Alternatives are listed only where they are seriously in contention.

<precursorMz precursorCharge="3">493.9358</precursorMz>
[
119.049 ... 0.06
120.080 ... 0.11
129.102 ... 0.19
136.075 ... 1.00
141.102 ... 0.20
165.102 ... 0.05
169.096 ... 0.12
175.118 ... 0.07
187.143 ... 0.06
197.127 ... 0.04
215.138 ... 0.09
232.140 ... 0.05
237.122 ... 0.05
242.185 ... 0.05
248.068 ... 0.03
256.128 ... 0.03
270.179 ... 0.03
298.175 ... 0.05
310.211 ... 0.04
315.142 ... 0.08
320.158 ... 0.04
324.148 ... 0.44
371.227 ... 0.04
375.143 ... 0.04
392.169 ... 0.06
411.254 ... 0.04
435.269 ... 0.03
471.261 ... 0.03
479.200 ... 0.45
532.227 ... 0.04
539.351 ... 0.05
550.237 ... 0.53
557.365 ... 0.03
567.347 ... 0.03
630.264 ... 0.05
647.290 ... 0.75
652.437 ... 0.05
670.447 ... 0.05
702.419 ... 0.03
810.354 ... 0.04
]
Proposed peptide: IKLTLTYPASC(+57.02)GR 95%
Mods: carbamidomethylation on C11
Monoisotopic mass: 1478.7915 Da
Error: -4.0 ppm
Share of listed intensity explained: 83%
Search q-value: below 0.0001
Organism: Nitrospira moscoviensis
Fragment matches:
175.118  y(1)+
232.140  y(2)+
392.169  y(3)+
479.200  y(4)+
550.237  y(5)+
647.290  y(6)+
324.148  y(6)++
810.354  y(7)+
242.185  b(2)+
670.447  b(6)+
375.143  y(3)-NH3+
532.227  y(5)-H2O+
630.264  y(6)-NH3+
315.142  y(6)-H2O++
652.437  b(6)-H2O+
141.102  int. PA-CO
169.096  int. PA
187.143  int. LT-CO
197.127  int. LT-H2O
215.138  int. LT
248.068  int. SC(+57.02)
256.128  int. PAS
136.075  Y immonium

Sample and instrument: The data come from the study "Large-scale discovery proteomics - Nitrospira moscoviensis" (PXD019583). Species of origin: Nitrospira moscoviensis. Sample details: run type: fraction series; strain: M-1; genome: NZ_CP011801.1; material: cells; medium: NOB mineral salts medium with nitrite; setting: membrane bioreactor, steady state; extract: soluble protein fraction, high pH reversed-phase fractionated; fraction: high pH fraction 6. The proteins had been digested by trypsin. Tandem mass spectra were obtained on Q Exactive.